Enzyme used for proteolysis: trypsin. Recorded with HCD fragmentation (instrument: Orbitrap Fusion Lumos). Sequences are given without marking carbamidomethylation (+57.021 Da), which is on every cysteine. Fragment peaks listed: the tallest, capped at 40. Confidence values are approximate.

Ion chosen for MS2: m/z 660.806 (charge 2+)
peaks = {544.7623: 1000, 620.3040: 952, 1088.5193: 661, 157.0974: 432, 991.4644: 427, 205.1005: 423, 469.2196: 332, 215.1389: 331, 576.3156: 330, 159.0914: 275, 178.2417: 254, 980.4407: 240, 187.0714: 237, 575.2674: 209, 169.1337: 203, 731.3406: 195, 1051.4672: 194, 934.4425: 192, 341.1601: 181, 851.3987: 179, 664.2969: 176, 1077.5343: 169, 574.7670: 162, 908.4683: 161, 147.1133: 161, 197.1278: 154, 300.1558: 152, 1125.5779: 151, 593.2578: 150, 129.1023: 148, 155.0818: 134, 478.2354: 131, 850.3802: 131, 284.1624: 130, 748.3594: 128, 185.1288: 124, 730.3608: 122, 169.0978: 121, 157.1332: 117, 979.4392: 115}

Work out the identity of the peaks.
544.7623 = y9++ | 620.3040 = y5 | 1088.5193 = y9 | 991.4644 = y8 | 205.1005 = a2 | 469.2196 = internal-PGWQ | 159.0914 = Imm-W | 731.3406 = y6-NH3 | 934.4425 = y7 | 341.1601 = internal-PGW | 147.1133 = y1 | 129.1023 = y1-H2O | 155.0818 = internal-PG | 748.3594 = y6

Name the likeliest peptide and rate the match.
1) TMPGWQPDNFK | secure
Likely also present: EIGELIADAMEK, charge 2, m/z 659.83; its peaks: 300.1558 = b3 | 478.2354 = y4 | 593.2578 = y5 | 664.2969 = y6